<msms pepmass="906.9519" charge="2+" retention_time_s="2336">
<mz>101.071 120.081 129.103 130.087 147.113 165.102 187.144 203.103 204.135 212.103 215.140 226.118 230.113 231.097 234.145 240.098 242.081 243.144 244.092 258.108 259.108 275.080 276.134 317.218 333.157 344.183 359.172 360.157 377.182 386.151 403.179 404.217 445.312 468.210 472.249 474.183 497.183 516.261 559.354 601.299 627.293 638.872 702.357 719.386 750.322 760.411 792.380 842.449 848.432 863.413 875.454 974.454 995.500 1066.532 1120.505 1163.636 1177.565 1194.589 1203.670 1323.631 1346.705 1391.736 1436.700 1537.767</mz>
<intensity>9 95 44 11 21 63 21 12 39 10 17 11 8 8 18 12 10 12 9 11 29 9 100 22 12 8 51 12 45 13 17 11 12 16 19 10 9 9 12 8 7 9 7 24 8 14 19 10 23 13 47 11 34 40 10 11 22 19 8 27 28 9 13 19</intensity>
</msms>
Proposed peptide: FQTLEQAFEC[+57.0215]NKIGK
Certainty: very strong, 99%
Modifications: carbamidomethylation on C10
Mass error: +0.9 ppm
Share of listed intensity explained: 69%
Bonds covered: 13 of 14
Observed mass: 1811.889 Da
Annotation: y1 at 147.113, y2 at 204.135, y3 at 317.218, y4 at 445.312, y5 at 559.354, y6 at 719.386, y7 at 848.432, y8 at 995.500, y9 at 1066.532, y10 at 1194.589, y11 at 1323.631, y12 at 1436.700, y13 at 1537.767, b2 at 276.134, b3 at 377.182, y1-H2O at 129.103, y1-NH3 at 130.087, y6-NH3 at 702.357, y10-NH3 at 1177.565, b2-NH3 at 259.108, b3-H2O at 359.172, b3-NH3 at 360.157, b4-H2O at 472.249, b5-H2O at 601.299, int TL-CO at 187.144, int QT-H2O at 212.103, int TL at 215.140, int QT at 230.113, int EQ-H2O at 240.098, int NK at 243.144, int EQ at 258.108, int C[+57.0215]N at 275.080, int TLE at 344.183, int C[+57.0215]NK at 403.179, int C[+57.0215]NKI at 516.261, immonium Q at 101.071, immonium F at 120.081

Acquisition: Sample details: run type: standard. Fragmented by HCD. Material: synthetic peptides.